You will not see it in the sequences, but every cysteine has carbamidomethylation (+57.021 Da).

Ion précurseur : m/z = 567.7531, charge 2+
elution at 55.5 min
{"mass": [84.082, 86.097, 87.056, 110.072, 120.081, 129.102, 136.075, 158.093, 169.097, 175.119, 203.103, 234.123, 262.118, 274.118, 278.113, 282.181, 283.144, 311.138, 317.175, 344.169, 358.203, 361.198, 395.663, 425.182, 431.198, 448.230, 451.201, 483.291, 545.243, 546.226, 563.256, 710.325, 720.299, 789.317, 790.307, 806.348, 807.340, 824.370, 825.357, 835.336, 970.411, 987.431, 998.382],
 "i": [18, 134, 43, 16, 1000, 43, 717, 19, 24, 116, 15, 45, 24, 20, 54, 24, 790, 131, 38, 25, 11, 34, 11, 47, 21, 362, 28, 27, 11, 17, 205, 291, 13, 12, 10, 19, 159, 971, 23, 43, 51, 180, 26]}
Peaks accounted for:
87.056  N immonium
120.081  F immonium
136.075  Y immonium
158.093  y1-NH3+
175.119  y1+
234.123  int NF-CO
262.118  int NF
274.118  int SW
278.113  int YN
283.144  a2+
311.138  b2+
344.169  y2-NH3+
361.198  y2+
425.182  b3+
431.198  y3-NH3+
448.230  y3+
545.243  y4-H2O+
546.226  y4-NH3+
563.256  y4+
710.325  y5+
807.340  y6-NH3+
824.370  y6+
970.411  y7-NH3+
987.431  y7+
Proposed sequence: FYNFDSWR
Estimated confidence: confident, 99%
Modified residues: none
Mass error: -1.2 ppm
Organism: Sordaria macrospora
Observed mass: 1133.492 Da

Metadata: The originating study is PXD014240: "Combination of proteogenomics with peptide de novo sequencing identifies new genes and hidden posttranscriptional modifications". The sample analysed here came from Sordaria macrospora. Recorded for this sample: strain: R19027 (wild type); genotype: wild type; genome: PRJNA391581; material: mycelium; time: 7 days; medium: BMM liquid medium; method: trypsin digestion, pH 8. Proteins were proteolysed with trypsin.